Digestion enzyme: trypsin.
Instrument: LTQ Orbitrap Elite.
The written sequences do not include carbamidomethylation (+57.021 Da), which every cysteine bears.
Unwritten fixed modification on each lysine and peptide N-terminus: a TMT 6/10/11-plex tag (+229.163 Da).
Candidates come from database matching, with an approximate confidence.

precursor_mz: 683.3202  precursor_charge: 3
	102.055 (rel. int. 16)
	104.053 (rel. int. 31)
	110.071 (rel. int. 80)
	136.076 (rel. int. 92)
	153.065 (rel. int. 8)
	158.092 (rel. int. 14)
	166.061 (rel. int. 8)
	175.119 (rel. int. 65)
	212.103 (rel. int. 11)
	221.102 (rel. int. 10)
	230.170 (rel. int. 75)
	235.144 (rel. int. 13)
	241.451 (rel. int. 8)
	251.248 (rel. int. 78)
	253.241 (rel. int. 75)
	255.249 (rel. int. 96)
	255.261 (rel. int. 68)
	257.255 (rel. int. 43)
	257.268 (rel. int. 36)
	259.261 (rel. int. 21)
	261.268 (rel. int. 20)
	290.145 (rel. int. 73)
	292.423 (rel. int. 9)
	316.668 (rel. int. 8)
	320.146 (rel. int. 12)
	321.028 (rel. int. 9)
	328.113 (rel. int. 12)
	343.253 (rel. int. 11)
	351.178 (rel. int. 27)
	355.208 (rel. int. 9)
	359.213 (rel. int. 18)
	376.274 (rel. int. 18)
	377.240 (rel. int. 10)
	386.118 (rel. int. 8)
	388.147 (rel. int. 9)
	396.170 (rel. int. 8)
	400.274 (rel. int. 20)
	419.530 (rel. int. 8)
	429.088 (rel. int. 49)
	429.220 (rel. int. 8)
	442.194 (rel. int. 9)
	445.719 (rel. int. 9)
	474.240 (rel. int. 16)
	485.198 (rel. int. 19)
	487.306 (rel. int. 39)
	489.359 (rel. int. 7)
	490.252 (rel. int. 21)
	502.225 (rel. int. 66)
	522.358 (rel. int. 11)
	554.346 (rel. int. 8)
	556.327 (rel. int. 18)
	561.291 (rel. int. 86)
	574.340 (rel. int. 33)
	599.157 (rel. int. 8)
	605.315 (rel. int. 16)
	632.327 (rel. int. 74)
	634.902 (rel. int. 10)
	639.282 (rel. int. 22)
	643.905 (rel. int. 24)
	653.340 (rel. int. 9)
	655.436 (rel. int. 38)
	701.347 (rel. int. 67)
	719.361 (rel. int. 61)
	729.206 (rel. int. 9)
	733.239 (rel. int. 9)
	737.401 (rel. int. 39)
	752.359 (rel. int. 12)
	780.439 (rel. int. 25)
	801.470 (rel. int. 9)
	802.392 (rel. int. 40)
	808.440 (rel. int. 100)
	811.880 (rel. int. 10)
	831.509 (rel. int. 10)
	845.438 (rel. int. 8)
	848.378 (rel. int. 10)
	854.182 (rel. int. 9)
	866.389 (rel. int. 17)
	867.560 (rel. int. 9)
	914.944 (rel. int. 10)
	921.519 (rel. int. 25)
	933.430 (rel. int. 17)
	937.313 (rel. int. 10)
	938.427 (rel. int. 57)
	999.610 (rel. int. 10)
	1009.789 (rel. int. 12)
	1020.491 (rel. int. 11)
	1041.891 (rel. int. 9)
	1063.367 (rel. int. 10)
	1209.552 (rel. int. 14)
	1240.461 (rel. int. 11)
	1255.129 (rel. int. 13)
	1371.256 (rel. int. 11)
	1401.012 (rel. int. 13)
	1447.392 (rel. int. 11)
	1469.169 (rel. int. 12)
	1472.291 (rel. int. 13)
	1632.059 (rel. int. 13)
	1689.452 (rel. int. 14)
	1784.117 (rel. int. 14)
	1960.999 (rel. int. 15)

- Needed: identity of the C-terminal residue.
  Arginine, i.e. R.

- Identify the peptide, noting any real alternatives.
  EMAASM(ox)MIGELHPDDR - good, 95%

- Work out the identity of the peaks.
  102.055 (E immonium), 104.053 (M immonium), 110.071 (H immonium), 158.092 (y1-NH3), 175.119 (y1), 230.170 (whole tag), 290.145 (y2), 320.146 (y5^2+), 328.113 (internal-PDD), 359.213 (b1), 388.147 (y3-NH3), 485.198 (y4-NH3), 490.252 (b2), 502.225 (y4), 561.291 (b3), 632.327 (b4), 639.282 (y5), 701.347 (b5-H2O), 719.361 (b5), 752.359 (y6), 802.392 (b6-CH4SO), 848.378 (b6-H2O), 866.389 (b6), 933.430 (b7-CH4SO), 938.427 (y8)